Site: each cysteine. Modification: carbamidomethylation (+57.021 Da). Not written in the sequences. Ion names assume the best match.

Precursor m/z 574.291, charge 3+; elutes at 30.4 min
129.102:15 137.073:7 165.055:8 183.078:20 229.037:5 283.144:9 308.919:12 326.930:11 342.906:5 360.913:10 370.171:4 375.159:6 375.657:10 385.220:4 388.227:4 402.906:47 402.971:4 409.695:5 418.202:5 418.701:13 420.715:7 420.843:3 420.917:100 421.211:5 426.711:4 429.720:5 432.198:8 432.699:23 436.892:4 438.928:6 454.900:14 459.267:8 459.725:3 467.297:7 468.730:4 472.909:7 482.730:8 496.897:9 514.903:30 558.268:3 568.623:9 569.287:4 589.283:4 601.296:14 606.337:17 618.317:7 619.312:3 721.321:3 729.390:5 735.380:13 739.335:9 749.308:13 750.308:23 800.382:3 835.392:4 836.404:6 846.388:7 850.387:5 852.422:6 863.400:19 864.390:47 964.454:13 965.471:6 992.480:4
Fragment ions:
b3 385.220
y4 388.227
b7-18^2 420.715
b7-17^2 421.211
b7^2 429.720
y5 459.267
b9^2 558.268
b5 601.296
y6 606.337
b6 729.390
y7 735.380
y9 992.480
First choice: REVTDKEQEFAARAA (0.90)
Modified residues: none
Molecular formula: C72H117N23O26
Share of listed intensity explained: 12%
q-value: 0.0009
Protein match: Band 4.1-like protein 3 (EPB41L3, Q9Y2J2)
Location: 60-74
Protein's organism: Homo sapiens
Observed mass: 1719.851 Da
Stretches of unproven order: R1-V3, T4-D5, A12-A15

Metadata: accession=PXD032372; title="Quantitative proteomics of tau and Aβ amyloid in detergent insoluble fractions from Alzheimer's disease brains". The sample was sourced from Homo sapiens. 1% sarkosyl extraction of frontal cortex, 100,000g pellet, trypsin or Lys-N digestion, stable isotope labelled standards, label-free LC-MS/MS on Orbitrap. Sample conditions: material: frontal cortex; clinical group: Alzheimer's disease. The peptides result from digestion with Lys-N. Fragmentation was carried out by HCD, with Orbitrap Eclipse as the instrument.